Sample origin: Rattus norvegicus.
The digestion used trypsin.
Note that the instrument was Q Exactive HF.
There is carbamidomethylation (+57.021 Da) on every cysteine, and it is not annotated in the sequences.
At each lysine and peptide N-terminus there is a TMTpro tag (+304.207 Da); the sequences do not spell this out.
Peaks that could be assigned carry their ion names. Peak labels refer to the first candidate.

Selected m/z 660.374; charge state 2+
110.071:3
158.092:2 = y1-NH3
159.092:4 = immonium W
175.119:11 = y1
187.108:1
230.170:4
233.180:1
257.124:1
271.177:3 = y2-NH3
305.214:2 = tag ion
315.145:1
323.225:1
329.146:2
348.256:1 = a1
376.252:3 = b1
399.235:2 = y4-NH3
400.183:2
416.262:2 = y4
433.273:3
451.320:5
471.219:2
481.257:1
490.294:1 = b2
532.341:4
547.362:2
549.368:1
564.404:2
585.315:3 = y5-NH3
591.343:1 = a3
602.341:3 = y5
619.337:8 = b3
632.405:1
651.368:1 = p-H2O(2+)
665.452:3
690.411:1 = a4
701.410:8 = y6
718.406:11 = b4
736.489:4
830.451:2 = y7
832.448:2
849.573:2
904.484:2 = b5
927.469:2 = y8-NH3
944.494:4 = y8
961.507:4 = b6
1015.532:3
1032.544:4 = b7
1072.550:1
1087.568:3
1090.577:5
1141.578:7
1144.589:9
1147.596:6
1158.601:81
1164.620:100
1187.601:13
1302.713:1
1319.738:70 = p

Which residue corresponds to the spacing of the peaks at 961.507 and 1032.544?
Observed difference: 71.037. Matching residue: alanine (A). Residue mass: 71.037.

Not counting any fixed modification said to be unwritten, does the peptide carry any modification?
No.

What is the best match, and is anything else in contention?
ANEVWGALR
ID confidence: 0.99